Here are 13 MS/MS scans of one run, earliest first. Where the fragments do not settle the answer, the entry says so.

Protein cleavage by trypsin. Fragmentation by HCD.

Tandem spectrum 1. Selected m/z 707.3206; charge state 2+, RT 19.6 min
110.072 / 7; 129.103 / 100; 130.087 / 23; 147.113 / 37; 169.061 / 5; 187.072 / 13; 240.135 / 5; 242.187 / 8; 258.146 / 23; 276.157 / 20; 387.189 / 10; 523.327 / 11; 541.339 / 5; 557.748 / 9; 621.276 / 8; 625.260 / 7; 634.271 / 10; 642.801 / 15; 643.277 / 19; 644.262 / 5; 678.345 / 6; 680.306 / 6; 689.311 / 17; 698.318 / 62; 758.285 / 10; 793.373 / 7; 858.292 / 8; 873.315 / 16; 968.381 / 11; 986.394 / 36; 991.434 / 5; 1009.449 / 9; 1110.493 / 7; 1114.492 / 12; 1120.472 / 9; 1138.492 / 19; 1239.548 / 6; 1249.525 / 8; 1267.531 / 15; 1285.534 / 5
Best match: EGLKLDDSEEEK with a sodium ion in place of a proton (+21.982 Da) (unlocalised) (strong)
Explained peaks:
- y1, 147.11
- y2, 276.16
- y5, 621.28
- y7, 873.32
- y8, 986.39
- y9, 1114.49
- y9(2+), 557.75
- y11(2+), 642.80
- b2, 187.07
- b5, 541.34
- b6, 678.35
- b7, 793.37
- b9, 1009.45
- b10, 1138.49
- b11, 1267.53
- b11(2+), 634.27
- y1-18, 129.10
- y1-17, 130.09
- y2-18, 258.15
- y3-18, 387.19
- y8-18, 968.38
- b2-18, 169.06
- b5-18, 523.33
- b9-18, 991.43
- b10-18, 1120.47
- b11-18, 1249.53
- b11-18(2+), 625.26
- a10, 1110.49
- a11, 1239.55
- prec-18(2+), 698.32
- internal LK, 242.19

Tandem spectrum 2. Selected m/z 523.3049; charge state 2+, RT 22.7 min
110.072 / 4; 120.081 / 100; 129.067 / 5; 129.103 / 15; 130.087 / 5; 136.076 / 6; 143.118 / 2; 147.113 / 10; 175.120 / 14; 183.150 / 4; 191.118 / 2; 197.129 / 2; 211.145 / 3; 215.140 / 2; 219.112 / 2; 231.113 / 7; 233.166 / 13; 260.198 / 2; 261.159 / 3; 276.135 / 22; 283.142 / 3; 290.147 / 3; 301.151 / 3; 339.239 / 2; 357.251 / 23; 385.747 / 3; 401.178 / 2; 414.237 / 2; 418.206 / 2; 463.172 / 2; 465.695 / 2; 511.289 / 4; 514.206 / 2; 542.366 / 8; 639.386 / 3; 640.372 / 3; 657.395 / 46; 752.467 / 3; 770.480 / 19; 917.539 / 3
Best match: GAFLN[Deamidated]GKPIK (very strong)
Explained peaks:
- y1, 147.11
- y2, 260.20
- y3, 357.25
- y5, 542.37
- y6, 657.40
- y7, 770.48
- y7(2+), 385.75
- b2, 129.07
- b3, 276.14
- y1-18, 129.10
- y1-17, 130.09
- y3-18, 339.24
- y6-17, 640.37
- internal PI-28, 183.15
- internal AF-28, 191.12
- internal PI, 211.15
- internal AF, 219.11
- internal FL-28, 233.17
- internal FL, 261.16
- internal N[Deamidated]GK, 301.15
- internal LN[Deamidated]GK, 414.24
- imm(F), 120.08

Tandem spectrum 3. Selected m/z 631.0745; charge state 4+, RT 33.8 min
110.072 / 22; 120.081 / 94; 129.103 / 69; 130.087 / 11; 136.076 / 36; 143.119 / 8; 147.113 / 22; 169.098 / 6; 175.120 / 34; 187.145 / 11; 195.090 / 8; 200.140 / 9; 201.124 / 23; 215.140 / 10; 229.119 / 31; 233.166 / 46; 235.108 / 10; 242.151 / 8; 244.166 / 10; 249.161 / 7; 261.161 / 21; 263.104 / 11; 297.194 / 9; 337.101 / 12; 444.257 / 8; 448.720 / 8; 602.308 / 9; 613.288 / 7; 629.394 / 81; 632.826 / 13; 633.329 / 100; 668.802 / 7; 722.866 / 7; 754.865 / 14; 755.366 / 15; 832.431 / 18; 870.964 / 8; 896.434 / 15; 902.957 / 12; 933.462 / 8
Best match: FIVEVEPAKPSQN[Deamidated]GKPSM[Oxidation]GAVYR (weak)
Explained peaks:
- y1, 175.12
- y8, 896.43
- y8(2+), 448.72
- y14(2+), 754.87
- y17(2+), 902.96
- y17(3+), 602.31
- b2, 261.16
- y8-64, 832.43
- y14-64(2+), 722.87
- y17-64(2+), 870.96
- a2, 233.17
- internal PAK, 297.19
- imm(F), 120.08
- imm(Y), 136.08
- y14(2+) iso1, 755.37

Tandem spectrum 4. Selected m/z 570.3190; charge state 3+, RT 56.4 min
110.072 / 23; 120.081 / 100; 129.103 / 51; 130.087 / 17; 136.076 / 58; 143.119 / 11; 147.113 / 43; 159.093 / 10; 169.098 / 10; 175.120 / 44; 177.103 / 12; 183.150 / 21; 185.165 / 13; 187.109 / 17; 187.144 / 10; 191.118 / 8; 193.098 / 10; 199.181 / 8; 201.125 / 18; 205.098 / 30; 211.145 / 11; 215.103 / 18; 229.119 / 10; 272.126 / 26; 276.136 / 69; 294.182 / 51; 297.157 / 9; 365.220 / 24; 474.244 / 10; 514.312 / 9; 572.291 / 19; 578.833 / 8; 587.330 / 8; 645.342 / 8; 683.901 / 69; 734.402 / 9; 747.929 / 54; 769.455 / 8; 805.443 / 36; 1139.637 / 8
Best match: VN[Deamidated]GAPIELIRPEMLR (very strong)
Explained peaks:
- y1, 175.12
- y5, 645.34
- y8(2+), 514.31
- y9(2+), 578.83
- y11(2+), 683.90
- y13(2+), 747.93
- y14(2+), 805.44
- b2, 215.10
- b3, 272.13
- y9-17, 1139.64
- a2, 187.11

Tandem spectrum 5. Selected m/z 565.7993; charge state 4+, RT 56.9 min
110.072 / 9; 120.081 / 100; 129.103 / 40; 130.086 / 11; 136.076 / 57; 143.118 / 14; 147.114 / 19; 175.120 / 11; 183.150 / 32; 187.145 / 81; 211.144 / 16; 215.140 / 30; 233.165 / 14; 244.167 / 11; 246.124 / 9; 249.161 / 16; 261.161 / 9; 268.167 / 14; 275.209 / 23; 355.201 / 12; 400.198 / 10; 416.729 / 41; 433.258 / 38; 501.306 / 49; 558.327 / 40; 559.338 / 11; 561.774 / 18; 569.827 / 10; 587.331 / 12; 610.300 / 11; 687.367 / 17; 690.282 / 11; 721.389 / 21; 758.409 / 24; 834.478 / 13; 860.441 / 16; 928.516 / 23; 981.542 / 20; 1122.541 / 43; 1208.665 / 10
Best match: RLYPGGS[Dehydrated]FFDPLGLAADPEKK (moderate) / RLYPGGSFFD[Dehydrated]PLGLAADPEKK (very weak)
The fragments leave the site open.
Explained peaks, assuming the first:
- y1, 147.11
- y2, 275.21
- y4, 501.31
- y6, 687.37
- y7, 758.41
- y9, 928.52
- y11(2+), 569.83
- b3, 433.26
- b5, 587.33
- b8, 860.44
- b10, 1122.54
- b10(2+), 561.77
- b11(2+), 610.30
- y1-18, 129.10
- y1-17, 130.09
- a5, 559.34
- internal PL-28, 183.15
- internal PL, 211.14
- internal PLG, 268.17
- internal PEK, 355.20
- imm(F), 120.08
- imm(Y), 136.08

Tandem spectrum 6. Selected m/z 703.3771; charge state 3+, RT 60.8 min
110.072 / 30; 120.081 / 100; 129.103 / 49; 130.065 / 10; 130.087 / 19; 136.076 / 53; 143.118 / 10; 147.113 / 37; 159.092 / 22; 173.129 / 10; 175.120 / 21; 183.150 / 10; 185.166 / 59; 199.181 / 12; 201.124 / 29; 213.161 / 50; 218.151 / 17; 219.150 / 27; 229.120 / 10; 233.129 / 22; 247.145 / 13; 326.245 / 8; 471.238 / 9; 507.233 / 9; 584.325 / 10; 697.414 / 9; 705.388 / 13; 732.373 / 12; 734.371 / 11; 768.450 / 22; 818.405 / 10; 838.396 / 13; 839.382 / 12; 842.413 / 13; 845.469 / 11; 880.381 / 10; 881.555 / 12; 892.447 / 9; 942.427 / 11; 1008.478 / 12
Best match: VLIVN[Deamidated]TNSGGHAVIGFYFAK (moderate) / VLIVNTN[Deamidated]SGGHAVIGFYFAK (very weak)
The fragments leave the site open.
Explained peaks, assuming the first:
- y1, 147.11
- y2, 218.15
- y6, 732.37
- y14(2+), 734.37
- y16(2+), 842.41
- b2, 213.16
- b3, 326.25
- y1-18, 129.10
- y1-17, 130.09
- y2-17, 201.12
- a2, 185.17
- imm(H), 110.07
- imm(F), 120.08
- imm(Y), 136.08

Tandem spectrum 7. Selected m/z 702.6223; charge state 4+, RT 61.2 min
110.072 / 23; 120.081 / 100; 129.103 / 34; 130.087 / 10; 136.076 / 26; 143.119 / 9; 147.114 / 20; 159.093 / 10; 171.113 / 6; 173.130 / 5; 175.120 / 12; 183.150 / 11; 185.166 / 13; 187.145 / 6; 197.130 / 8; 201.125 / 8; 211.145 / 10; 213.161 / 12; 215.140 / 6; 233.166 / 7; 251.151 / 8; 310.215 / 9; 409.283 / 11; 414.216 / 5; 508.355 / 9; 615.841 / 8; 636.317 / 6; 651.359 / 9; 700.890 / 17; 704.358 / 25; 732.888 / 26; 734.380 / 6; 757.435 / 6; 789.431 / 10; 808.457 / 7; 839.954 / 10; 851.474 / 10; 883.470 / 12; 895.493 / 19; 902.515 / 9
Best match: VPIVVTGNDFSTLYAPLIRDGRM[Oxidation]EK (moderate)
Explained peaks:
- y1, 147.11
- y5, 636.32
- y10(2+), 615.84
- y11(2+), 651.36
- y12(2+), 732.89
- y13(2+), 789.43
- y14(2+), 839.95
- y15(2+), 883.47
- b2, 197.13
- b3, 310.22
- b4, 409.28
- b5, 508.36
- b9, 895.49
- y1-18, 129.10
- y1-17, 130.09
- y12-64(2+), 700.89
- y13-64(2+), 757.44
- y15-64(2+), 851.47
- internal VT-28, 173.13
- internal PI-28, 183.15
- internal IV-28, 185.17
- internal TL-28, 187.15
- internal VT, 201.13
- internal PI, 211.15
- internal IV, 213.16
- internal TL, 215.14
- imm(F), 120.08
- imm(Y), 136.08

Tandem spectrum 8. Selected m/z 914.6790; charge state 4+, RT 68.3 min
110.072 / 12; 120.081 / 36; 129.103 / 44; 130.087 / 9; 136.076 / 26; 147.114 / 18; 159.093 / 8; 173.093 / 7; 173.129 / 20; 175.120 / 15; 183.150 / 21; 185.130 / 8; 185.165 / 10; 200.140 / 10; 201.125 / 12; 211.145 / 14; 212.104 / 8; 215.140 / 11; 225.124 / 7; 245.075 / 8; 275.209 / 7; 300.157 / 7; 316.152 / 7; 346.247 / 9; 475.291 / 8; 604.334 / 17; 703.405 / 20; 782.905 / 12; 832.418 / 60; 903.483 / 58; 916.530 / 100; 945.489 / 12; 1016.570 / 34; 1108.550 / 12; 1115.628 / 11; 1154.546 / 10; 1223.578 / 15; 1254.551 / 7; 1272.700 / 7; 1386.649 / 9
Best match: ATGATVVSTFADM[Oxidation]EGEETFEPSLLGHAEEVVEER selected as M+2 (weak)
Explained peaks:
- y1, 175.12
- y10, 1154.55
- y14(2+), 782.91
- b2, 173.09
- b3-18, 212.10
- imm(H), 110.07
- imm(F), 120.08

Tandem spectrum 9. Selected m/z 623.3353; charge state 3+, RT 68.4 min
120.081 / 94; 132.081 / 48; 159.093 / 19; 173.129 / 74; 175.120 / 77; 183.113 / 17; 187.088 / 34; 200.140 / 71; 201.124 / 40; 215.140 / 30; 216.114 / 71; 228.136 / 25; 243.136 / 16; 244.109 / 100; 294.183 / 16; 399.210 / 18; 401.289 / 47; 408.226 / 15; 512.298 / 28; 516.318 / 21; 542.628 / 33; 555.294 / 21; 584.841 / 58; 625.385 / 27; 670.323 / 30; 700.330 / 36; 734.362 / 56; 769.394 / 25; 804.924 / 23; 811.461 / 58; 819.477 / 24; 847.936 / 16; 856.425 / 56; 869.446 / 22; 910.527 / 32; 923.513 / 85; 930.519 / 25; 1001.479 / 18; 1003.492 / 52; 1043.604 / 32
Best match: no reliable match

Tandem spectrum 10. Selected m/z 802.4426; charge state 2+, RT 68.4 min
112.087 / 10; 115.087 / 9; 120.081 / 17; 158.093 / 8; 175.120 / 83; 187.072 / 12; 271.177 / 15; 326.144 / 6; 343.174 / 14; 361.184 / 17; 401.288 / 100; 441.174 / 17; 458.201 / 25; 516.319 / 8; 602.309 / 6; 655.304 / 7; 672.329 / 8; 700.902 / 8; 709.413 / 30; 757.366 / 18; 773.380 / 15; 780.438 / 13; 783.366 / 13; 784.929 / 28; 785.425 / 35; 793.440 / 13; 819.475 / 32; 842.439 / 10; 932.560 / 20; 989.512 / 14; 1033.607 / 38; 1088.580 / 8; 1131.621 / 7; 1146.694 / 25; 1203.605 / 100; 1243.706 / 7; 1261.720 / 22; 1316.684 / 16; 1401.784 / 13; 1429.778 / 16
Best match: GERDITLGFVDLLR (very strong)
Explained peaks:
- y1, 175.12
- y3, 401.29
- y4, 516.32
- y7, 819.48
- y8, 932.56
- y9, 1033.61
- y10, 1146.69
- y11, 1261.72
- y12(2+), 709.41
- b2, 187.07
- b3, 343.17
- b4, 458.20
- b6, 672.33
- b7, 785.43
- b8, 842.44
- b9, 989.51
- b10, 1088.58
- b11, 1203.61
- b11(2+), 602.31
- b12, 1316.68
- b13, 1429.78
- y1-17, 158.09
- y2-17, 271.18
- y11-18, 1243.71
- y12-17(2+), 700.90
- b3-17, 326.14
- b4-17, 441.17
- b6-17, 655.30
- a13, 1401.78
- prec-18(2+), 793.44
- imm(R-17), 112.09
- imm(F), 120.08

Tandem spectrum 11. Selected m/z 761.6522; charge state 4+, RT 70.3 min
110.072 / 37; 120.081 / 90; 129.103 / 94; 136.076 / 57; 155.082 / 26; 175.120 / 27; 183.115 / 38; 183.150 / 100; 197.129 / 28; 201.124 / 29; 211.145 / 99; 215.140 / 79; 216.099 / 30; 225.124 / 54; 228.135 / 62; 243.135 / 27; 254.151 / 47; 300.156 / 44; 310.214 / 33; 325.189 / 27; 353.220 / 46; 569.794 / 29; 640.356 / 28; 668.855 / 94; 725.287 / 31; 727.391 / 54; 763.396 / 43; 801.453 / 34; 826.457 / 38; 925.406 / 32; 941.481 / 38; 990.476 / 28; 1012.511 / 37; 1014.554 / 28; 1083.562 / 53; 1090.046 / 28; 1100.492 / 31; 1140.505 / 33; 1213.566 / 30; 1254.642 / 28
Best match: LNPLVSQLSLYDIAGTPGVAADVSHINTR and a sodium ion in place of a proton (+21.982 Da), position not fixed by the fragments (weak)
Explained peaks:
- y1, 175.12
- y5, 640.36
- y6, 727.39
- y6(3+), 243.14
- y7, 826.46
- y8, 941.48
- y9, 1012.51
- y10, 1083.56
- y13(2+), 668.86
- y21(2+), 1090.05
- b2, 228.14
- b3, 325.19
- internal PGV, 254.15
- internal PLV, 310.21
- imm(H), 110.07
- imm(Y), 136.08

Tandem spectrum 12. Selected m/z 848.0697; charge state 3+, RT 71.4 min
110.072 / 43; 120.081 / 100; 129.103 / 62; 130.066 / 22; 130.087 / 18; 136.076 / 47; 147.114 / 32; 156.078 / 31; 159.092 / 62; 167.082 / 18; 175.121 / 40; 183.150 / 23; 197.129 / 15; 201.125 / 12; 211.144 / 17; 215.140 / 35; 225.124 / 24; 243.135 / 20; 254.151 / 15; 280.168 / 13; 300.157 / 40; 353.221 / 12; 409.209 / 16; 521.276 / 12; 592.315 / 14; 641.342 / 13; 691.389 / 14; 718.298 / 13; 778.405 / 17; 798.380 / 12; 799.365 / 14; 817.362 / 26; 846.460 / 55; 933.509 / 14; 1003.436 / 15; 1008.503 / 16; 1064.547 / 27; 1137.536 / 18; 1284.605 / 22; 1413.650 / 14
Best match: EHGHAGEVWFGGNVMEIVASWTK selected as M+1 (moderate) / EHGHAGEVWFGGN[Deamidated]VMEIVASWTK (very weak)
The extra dalton could be deamidation or an isotope peak.
Explained peaks, assuming the first:
- y1, 147.11
- y4, 521.28
- y5, 592.32
- y6, 691.39
- y8, 933.51
- y9, 1064.55
- b7, 718.30
- b8, 817.36
- b9, 1003.44
- y1-18, 129.10
- y1-17, 130.09
- b8-18, 799.37
- imm(H), 110.07
- imm(F), 120.08
- imm(W), 159.09

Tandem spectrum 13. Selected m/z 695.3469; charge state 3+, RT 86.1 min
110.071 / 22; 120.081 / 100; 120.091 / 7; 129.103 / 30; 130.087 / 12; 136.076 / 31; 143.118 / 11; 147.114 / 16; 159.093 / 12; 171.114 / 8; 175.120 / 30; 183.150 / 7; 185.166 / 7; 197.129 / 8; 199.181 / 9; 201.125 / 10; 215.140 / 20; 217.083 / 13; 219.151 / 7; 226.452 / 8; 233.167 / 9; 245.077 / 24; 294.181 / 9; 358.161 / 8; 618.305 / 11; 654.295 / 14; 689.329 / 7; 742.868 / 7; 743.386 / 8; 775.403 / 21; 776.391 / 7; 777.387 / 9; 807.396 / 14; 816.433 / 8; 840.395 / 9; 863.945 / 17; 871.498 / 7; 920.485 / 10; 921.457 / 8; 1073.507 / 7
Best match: DELLETAGEVFANAASGVLR, carrying a sodium ion in place of a proton (+21.982 Da) at an undetermined site (very weak)
Explained peaks:
- y1, 175.12
- y15(2+), 742.87
- y16(2+), 807.40
- y17(2+), 863.95
- y18(2+), 920.49
- b2, 245.08
- b3, 358.16
- a2, 217.08
- imm(F), 120.08